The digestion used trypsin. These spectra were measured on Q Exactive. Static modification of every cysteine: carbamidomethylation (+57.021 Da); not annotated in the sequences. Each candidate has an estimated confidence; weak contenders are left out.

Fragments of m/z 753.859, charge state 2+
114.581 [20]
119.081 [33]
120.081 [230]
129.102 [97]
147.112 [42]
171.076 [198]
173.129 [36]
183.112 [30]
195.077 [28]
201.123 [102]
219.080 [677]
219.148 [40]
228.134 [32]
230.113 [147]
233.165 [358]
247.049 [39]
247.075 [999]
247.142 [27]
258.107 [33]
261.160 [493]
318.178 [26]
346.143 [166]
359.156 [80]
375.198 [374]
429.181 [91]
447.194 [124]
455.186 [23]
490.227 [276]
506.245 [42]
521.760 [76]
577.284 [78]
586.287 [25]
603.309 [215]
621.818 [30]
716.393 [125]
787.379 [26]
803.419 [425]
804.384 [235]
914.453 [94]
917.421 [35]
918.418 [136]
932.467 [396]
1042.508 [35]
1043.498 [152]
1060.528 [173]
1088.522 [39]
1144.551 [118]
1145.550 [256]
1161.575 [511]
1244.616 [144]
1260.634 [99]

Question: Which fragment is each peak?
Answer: y1-H2O (129.102) | y1 (147.112) | int(VT-CO) (173.129) | int(VT-H2O) (183.112) | int(VT) (201.123) | a2 (219.080) | int(TQ) (230.113) | b2 (247.075) | int(QE) (258.107) | y3 (318.178) | b3 (346.143) | int(TQE) (359.156) | y4 (375.198) | b4-H2O (429.181) | b4 (447.194) | y5 (490.227) | y10-H2O 2+ (521.760) | y6-NH3 (586.287) | y6 (603.309) | y12-H2O 2+ (621.818) | y7 (716.393) | y8 (803.419) | y9-H2O (914.453) | y9 (932.467) | y10-H2O (1042.508) | y10-NH3 (1043.498) | y10 (1060.528) | y11-NH3 (1144.551) | y11 (1161.575) | y12 (1260.634)

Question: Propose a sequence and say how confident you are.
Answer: DMVTQESLLDGGNK
Chance of being right: 99%
Close rivals: none in contention

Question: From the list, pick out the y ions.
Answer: y1, y3, y4, y5, y6, y7, y8, y9, y10, y11 and y12.

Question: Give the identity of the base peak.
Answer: The signal at m/z 247.075 is annotated b2: the first 2 residues (DM), charge 1+.

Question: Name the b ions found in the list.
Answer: b2, b3 and b4.